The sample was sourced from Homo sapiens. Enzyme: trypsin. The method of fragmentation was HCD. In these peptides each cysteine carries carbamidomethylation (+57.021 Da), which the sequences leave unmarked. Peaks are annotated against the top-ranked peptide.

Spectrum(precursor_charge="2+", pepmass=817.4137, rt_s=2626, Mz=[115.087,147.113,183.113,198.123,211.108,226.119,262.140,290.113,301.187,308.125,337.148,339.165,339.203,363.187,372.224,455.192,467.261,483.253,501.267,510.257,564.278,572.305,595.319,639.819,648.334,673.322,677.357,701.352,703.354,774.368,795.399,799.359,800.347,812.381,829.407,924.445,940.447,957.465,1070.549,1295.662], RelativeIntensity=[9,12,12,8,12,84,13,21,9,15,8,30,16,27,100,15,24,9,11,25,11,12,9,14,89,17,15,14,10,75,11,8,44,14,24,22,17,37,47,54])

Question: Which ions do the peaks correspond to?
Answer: y3 (372.224), y11(2+) (648.334), internal QP (226.119), y11 (1295.662), y9 (1070.549), y8 (957.465), b3 (339.165), y7 (829.407), internal QPQL (467.261), y8-17 (940.447), internal PQL (339.203), b6 (677.357), y6 (701.352), y7-17 (812.381), y11-17(2+) (639.819), y1 (147.113), a2 (183.113), b2 (211.108), y5 (572.305), b5 (564.278), y4 (501.267), y12-18(2+) (703.354), internal PQLQQ (595.319), y4-18 (483.253), internal QP-28 (198.123)

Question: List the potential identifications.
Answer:
#1 (-17.03)-QVQPQLQQEAEPQK: high

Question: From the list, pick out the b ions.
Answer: b2, b3, b5 and b6.

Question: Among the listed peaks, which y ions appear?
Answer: y1, y3, y4, y5, y6, y7, y8, y9 and y11.

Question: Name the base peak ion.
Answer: Assignment for m/z 372.224: y3, i.e. the last 3 residues (PQK), charge 1+.

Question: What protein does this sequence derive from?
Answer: Cip1-interacting zinc finger protein (CIZ1, Q9ULV3), residues 360 to 373.